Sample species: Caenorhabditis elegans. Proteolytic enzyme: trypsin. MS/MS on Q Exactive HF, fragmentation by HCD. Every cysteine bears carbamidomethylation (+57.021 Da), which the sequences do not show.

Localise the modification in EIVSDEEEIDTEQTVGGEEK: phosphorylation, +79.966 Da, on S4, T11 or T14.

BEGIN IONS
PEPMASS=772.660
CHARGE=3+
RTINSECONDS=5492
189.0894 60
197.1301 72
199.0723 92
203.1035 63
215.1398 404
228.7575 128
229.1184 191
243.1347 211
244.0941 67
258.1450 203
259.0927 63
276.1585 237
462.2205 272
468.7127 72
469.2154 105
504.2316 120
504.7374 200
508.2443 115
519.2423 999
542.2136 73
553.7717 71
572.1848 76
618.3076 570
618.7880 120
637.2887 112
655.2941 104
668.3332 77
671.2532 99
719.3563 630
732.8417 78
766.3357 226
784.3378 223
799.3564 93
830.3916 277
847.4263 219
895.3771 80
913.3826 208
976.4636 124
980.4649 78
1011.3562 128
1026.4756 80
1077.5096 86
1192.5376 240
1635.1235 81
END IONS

The site is S4, that is, EIVS[Phospho]DEEEIDTEQTVGGEEK. The signal assigned to b8 at 1011.3562, y10 at 1077.5096 and y11 at 1192.5376 is compatible with S4 and not with T11. The evidence from y7 at 719.3563, y8 at 847.4263 and y11 at 1192.5376 fits S4 and not T14.

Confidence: 99%
Fragment ions:
- y3²⁺, 203.1035
- a2, 215.1398
- int ID, 229.1184
- b2, 243.1347
- int GGE, 244.0941
- y2-H2O, 258.1450
- int EE, 259.0927
- y2, 276.1585
- y4, 462.2205
- y5, 519.2423
- y6, 618.3076
- b6-H3PO4, 655.2941
- y7, 719.3563
- b7-H3PO4, 784.3378
- y8-NH3, 830.3916
- y8, 847.4263
- y16-H2O²⁺, 895.3771
- b8-H3PO4, 913.3826
- y9, 976.4636
- b8, 1011.3562
- b9-H3PO4, 1026.4756
- y10, 1077.5096
- y11, 1192.5376